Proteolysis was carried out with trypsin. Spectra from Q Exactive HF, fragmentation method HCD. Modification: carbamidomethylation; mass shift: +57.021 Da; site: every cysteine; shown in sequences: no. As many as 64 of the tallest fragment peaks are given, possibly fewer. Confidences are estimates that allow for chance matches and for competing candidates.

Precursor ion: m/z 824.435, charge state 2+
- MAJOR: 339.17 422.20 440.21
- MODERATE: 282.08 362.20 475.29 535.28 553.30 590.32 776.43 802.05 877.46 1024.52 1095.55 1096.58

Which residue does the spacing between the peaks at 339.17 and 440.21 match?
The residue mass of threonine (T) is 101.05, which matches the gap of 101.04.

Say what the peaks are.
m/z 362.20: y3 +TNK
m/z 475.29: y4 +L
m/z 590.32: y5 +D
m/z 776.43: y7 +SV
m/z 877.46: y8 +T
m/z 1024.52: y9 +F
m/z 1095.55: y10 +A
m/z 339.17: b3 +[Gln->pyro-Glu]-QGK[Acetyl]
m/z 440.21: b4 +T
m/z 553.30: b5 +L
m/z 422.20: b4-H2O
m/z 535.28: b5-H2O

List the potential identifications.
{"[Gln->pyro-Glu]-QGK[Acetyl]TLAFTSVDLTNK": "99%"}

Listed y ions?
y3, y4, y5, y7, y8, y9 and y10.

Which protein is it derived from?
Acyl-coenzyme A thioesterase 13 (ACOT13, Q9NPJ3), residues 109 to 123.

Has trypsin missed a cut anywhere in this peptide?
Count: 0.

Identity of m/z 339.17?
Peak at m/z 339.17, assigned b3: the first 3 residues (QGK), charge 1+.